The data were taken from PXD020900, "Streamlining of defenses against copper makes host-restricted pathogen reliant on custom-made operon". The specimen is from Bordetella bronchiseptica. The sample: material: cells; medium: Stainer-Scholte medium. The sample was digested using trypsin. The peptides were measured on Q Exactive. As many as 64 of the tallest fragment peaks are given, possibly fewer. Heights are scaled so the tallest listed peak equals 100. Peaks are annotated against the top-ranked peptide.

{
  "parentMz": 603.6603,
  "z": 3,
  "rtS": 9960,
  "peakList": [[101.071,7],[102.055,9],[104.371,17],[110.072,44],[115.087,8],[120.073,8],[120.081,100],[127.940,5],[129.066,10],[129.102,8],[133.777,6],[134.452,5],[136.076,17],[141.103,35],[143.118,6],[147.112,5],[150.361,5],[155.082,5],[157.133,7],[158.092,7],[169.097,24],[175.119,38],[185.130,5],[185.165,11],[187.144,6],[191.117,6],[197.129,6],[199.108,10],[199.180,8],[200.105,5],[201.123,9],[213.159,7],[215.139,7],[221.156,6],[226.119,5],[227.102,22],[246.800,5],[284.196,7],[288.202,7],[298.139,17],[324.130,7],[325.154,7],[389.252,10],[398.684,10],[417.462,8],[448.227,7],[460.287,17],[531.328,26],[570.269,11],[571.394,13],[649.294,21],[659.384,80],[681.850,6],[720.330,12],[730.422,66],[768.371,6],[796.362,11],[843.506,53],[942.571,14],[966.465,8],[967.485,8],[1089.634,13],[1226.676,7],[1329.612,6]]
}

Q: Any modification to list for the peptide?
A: None to report.

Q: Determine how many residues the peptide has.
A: It contains 18 residues.

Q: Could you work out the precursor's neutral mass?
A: 1807.959 Da, the result of (m/z minus 1.00728) times 3.

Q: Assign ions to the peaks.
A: [(101.071, "AG-28 internal"), (102.055, "immonium E"), (110.072, "immonium H"), (120.081, "immonium F"), (129.066, "AG internal"), (141.103, "a2"), (158.092, "y1-17"), (169.097, "b2"), (175.119, "y1"), (185.165, "VL-28 internal"), (187.144, "TL-28 internal"), (197.129, "TL-18 internal"), (199.108, "PE-28 internal"), (213.159, "VL internal"), (215.139, "TL internal"), (227.102, "PE internal"), (284.196, "VLA internal"), (288.202, "y2"), (298.139, "b3"), (324.130, "GEH internal"), (389.252, "y3"), (460.287, "y4"), (531.328, "y5"), (649.294, "PEVGEH internal"), (659.384, "y7"), (720.330, "b7"), (730.422, "y8"), (843.506, "y9"), (942.571, "y10"), (966.465, "b9"), (1089.634, "y11")]

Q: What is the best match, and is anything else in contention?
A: APEVGEHFVLAGAAATLR
Match probability: 99%

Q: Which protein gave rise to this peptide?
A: Gamma-glutamyltransferase (L490_4043, A0ABR4RI16), residues 181 to 198.

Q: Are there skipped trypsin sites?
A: Count: 0.

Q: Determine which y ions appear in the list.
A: y1, y2, y3, y4, y5, y7, y8, y9, y10 and y11.